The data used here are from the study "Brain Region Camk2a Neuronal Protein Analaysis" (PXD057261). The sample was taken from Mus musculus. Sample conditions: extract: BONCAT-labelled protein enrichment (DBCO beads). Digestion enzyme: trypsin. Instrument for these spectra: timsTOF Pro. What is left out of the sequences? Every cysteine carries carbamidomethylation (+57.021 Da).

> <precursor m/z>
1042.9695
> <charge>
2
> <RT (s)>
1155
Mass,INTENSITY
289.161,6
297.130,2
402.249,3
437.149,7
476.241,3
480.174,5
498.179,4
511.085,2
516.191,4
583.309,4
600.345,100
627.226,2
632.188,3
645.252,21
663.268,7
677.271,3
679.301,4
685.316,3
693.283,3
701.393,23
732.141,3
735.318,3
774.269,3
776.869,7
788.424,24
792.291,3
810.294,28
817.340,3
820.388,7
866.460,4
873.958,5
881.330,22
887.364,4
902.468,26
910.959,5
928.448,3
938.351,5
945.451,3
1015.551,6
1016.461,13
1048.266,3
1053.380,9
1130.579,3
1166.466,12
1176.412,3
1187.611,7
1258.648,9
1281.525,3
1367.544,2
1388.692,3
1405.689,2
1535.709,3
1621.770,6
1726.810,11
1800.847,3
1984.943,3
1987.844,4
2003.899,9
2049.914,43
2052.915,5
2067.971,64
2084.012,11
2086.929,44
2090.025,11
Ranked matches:
1. QTESSFM[+15.9949]AGDINSTPTLNR (90%)
Mods: oxidation on M7; Formula: C85H137N25O34S; Calculated monoisotopic mass: 2083.9480 Da; Mass error: -11.3 ppm; Explained intensity: 50%; Bond coverage: 14 of 18; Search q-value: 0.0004; Protein's organism: Mus musculus; Residues whose order the peaks leave open: Q1-E3, P15-T16, N18-R19
Peak annotations:
| m/z | ion |
|---|---|
| 289.161 | y2 |
| 402.249 | y3 |
| 516.191 | b5-NH3 |
| 600.345 | y5 |
| 663.268 | b6-NH3 |
| 701.393 | y6 |
| 776.869 | y14++ |
| 788.424 | y7 |
| 810.294 | b7-NH3 |
| 820.388 | y15++ |
| 881.330 | b8-NH3 |
| 902.468 | y8 |
| 938.351 | b9-NH3 |
| 1015.551 | y9 |
| 1053.380 | b10-NH3 |
| 1130.579 | y10 |
| 1166.466 | b11-NH3 |
| 1187.611 | y11 |
| 1258.648 | y12 |
| 1367.544 | b13-NH3 |
| 1405.689 | y13 |
| 1535.709 | y14-NH3 |
| 1621.770 | y15-H2O |
| 1726.810 | y16 |